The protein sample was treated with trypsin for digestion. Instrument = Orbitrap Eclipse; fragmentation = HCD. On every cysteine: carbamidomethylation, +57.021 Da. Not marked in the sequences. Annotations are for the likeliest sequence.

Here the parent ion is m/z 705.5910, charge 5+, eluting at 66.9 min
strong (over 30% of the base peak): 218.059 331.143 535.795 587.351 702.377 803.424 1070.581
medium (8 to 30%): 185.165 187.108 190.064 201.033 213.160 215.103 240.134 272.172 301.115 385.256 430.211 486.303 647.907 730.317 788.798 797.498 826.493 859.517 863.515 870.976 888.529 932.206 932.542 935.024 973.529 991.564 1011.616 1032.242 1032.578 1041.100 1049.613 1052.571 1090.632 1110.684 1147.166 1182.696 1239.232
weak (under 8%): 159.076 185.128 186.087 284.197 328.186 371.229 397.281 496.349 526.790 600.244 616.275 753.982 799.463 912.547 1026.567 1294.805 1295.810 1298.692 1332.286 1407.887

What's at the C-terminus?
The residue is arginine (R).

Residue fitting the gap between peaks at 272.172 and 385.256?
Here the gap is 113.084, a match for leucine or isoleucine (L/I) with its residue mass of 113.084.

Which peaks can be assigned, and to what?
LA internal 185.128; IV-CO internal 185.165; AN internal 186.087; SV internal 187.108; a2 190.064; IV internal 213.160; VD internal 215.103; b2 218.059; y2 272.172; VLA internal 284.197; DAN internal 301.115; IVD internal 328.186; b3 331.143; SVLA internal 371.229; y3 385.256; VLAL internal 397.281; b4 430.211; y4 486.303; y10-H2O^2 526.790; y10^2 535.795; y5 587.351; b6 616.275; y6 702.377; b7 730.317; y22^3 788.798; y7 803.424; y23^3 826.493; y24^3 859.517; y16^2 870.976; y25^3 888.529; y26^3 932.206; y26^3 iso1 932.542; y17^2 935.024; y9 973.529; y18^2 991.564; y29^3 1032.242; y19-NH3^2 1032.578; y19^2 1041.100; y10-H2O 1052.571; y10 1070.581; y20^2 1090.632; y21^2 1147.166; y22^2 1182.696; y23^2 1239.232; y12 1298.692; y25^2 1332.286

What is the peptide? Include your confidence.
1. GCIVDANMSVLALVVLKKGEKDIPGLTDTTIPR	almost certain

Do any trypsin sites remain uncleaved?
3, after K17, K18 and K21.